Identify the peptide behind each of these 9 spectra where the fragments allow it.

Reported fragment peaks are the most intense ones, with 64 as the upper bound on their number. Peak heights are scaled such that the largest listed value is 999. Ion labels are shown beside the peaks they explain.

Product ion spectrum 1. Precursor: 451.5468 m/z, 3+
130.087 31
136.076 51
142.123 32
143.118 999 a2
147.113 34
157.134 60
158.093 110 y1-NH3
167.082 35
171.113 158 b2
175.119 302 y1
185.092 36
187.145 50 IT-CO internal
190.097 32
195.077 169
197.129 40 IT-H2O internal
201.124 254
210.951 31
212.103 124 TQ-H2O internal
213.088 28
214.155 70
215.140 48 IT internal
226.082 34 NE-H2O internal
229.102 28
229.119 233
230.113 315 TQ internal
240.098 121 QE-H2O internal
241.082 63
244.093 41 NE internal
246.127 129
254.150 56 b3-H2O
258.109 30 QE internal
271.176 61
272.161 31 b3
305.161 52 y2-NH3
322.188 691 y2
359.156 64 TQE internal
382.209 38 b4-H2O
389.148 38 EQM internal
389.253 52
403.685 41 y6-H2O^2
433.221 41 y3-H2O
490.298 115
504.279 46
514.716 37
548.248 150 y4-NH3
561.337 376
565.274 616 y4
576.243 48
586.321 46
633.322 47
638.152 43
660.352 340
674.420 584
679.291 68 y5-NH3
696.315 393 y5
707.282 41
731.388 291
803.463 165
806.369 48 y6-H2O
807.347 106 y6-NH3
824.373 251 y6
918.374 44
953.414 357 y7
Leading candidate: GITQEQMNEFR (99%)

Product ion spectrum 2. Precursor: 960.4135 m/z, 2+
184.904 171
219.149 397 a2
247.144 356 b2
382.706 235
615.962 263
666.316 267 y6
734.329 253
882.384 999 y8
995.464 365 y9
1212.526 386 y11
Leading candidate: VFAENM(+15.99)C(+57.02)GLSEDATMTK (90%)

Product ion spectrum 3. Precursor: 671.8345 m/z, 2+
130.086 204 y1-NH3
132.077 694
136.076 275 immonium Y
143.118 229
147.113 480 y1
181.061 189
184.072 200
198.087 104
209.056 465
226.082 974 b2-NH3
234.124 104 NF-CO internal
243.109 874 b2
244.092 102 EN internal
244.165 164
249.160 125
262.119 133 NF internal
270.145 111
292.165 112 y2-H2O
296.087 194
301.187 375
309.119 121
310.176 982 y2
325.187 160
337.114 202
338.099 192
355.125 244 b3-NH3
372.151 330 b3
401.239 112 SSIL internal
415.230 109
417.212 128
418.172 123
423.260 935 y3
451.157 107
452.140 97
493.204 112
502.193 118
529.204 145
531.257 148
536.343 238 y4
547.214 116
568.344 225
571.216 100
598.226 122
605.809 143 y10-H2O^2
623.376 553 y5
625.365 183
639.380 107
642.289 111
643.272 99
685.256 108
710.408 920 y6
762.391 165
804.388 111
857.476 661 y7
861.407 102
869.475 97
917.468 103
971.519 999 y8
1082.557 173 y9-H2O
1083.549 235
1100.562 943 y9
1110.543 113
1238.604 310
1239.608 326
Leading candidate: NQENFSSILYK (99%)

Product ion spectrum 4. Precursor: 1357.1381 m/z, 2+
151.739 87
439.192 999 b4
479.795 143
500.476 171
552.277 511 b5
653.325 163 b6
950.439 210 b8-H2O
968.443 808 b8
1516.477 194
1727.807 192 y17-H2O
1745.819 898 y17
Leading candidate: DSVHLTWEPPDDDGGSPLTGYVVEK (60%)

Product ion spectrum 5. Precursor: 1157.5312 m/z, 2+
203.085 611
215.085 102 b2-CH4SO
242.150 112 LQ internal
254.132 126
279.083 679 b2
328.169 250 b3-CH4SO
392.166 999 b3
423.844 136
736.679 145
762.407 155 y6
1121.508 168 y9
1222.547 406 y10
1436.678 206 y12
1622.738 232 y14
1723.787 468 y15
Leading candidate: M(+15.99)MLQATGETITEDDIEELMK (55%) or MM(+15.99)LQATGETITEDDIEELMK (35%)

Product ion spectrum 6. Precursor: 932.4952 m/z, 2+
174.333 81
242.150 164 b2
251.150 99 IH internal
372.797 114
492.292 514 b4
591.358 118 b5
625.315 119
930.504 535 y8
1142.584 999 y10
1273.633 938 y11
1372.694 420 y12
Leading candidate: IQIHVMPDTPEIMLAR (90%)

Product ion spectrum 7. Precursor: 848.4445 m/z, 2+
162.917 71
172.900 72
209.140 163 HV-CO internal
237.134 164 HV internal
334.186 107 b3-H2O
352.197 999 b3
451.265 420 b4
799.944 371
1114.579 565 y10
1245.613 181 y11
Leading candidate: TIHVMPDTPEIMLAK (60%)

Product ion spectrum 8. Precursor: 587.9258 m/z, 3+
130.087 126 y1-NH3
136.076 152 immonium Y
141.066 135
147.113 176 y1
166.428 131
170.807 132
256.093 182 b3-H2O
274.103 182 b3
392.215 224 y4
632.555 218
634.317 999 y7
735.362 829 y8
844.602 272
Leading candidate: ADSAEYSAMTTGGQSSAK (90%)

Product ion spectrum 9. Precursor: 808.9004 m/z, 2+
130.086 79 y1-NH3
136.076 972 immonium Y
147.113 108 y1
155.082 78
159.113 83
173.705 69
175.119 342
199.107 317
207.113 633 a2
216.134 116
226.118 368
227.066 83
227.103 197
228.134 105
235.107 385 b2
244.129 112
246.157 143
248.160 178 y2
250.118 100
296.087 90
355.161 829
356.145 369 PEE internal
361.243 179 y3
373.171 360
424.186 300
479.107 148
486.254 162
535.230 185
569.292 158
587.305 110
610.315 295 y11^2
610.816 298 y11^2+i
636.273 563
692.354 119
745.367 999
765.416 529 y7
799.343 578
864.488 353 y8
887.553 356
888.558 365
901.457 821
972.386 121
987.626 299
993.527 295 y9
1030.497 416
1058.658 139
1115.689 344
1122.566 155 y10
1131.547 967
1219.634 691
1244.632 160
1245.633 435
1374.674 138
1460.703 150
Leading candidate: SFYPEEVSSMVLTK (98%)

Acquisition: Material from Mus musculus was analysed. Protein cleavage by trypsin. Instrument for these spectra: Q Exactive.